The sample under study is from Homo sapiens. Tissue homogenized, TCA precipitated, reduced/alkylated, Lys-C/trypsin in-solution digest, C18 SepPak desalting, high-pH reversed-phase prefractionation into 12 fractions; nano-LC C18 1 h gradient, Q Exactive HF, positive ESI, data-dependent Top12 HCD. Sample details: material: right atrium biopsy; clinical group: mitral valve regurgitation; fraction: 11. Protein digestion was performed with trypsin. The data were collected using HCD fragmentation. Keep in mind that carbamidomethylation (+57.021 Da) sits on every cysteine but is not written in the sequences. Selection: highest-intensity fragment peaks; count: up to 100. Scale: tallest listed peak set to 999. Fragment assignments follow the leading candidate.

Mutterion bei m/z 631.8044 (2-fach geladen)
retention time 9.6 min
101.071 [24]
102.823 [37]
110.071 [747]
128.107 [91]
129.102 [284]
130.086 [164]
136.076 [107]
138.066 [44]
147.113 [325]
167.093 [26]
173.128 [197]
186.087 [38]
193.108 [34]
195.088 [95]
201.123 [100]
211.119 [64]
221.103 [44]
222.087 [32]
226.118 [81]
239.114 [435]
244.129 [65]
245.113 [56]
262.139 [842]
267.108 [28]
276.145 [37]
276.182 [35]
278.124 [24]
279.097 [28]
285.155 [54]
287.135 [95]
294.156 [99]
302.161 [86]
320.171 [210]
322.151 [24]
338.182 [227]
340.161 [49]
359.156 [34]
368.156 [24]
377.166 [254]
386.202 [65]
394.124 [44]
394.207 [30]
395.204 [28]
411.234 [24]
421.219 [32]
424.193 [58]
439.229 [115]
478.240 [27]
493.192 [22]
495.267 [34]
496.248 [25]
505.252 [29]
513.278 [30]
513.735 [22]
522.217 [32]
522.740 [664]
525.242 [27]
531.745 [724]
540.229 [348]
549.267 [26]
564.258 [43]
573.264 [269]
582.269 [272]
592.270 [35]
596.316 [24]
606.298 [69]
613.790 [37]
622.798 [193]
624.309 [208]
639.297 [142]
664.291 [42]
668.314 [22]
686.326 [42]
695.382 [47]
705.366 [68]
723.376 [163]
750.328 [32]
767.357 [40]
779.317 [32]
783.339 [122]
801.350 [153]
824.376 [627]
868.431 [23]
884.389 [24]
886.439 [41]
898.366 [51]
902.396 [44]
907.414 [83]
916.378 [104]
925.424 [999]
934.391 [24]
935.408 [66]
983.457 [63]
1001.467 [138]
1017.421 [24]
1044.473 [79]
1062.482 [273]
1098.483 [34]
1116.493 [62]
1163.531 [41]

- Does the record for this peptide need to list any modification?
  No, there is none to report.

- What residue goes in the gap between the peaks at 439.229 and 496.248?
  The difference is 57.019, which corresponds to glycine (G), residue mass 57.021.

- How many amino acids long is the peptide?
  11 amino acid residues.

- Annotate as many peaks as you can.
  147.11 [y(1)], 262.14 [y(2)], 377.17 [y(3)], 540.23 [y(4)], 639.30 [y(5)], 767.36 [y(6)], 824.38 [y(7)], 925.42 [y(8)], 1062.48 [y(9)], 531.75 [y(9)^2], 1163.53 [y(10)], 582.27 [y(10)^2], 201.12 [b(2)], 338.18 [b(3)], 439.23 [b(4)], 496.25 [b(5)], 624.31 [b(6)], 723.38 [b(7)], 886.44 [b(8)], 1001.47 [b(9)], 1116.49 [b(10)], 129.10 [y(1)-H2O], 130.09 [y(1)-NH3], 244.13 [y(2)-H2O], 245.11 [y(2)-NH3], 359.16 [y(3)-H2O], 522.22 [y(4)-H2O], 750.33 [y(6)-NH3], 907.41 [y(8)-H2O], 1044.47 [y(9)-H2O], 522.74 [y(9)-H2O^2], 573.26 [y(10)-H2O^2], 320.17 [b(3)-H2O], 421.22 [b(4)-H2O], 478.24 [b(5)-H2O], 606.30 [b(6)-H2O], 705.37 [b(7)-H2O], 868.43 [b(8)-H2O], 983.46 [b(9)-H2O], 1098.48 [b(10)-H2O], 173.13 [a(2)], 411.23 [a(4)], 596.32 [a(6)], 695.38 [a(7)], 622.80 [precursor-H2O^2], 186.09 [internal GQ], 211.12 [internal TH-CO], 221.10 [internal TH-H2O], 239.11 [internal TH], 279.10 [internal YD], 285.16 [internal GQV], 287.14 [internal TGQ], 322.15 [internal THT-H2O], 340.16 [internal THT], 386.20 [internal TGQV], 394.12 [internal YDD], 424.19 [internal HTGQ], 493.19 [internal VYDD], 101.07 [immonium Q], 110.07 [immonium H], 136.08 [immonium Y]

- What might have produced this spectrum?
  VTHTGQVYDDK (confident)

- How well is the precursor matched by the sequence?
  The error is +0.3 ppm, given a calculated m/z of 631.8042.

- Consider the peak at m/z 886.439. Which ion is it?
  Assignment for m/z 886.439: b(8), i.e. the first 8 residues (VTHTGQVY), charge 1+.

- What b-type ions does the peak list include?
  b2, b3, b4, b5, b6, b7, b8, b9 and b10.

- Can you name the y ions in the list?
  y1, y2, y3, y4, y5, y6, y7, y8, y9 and y10.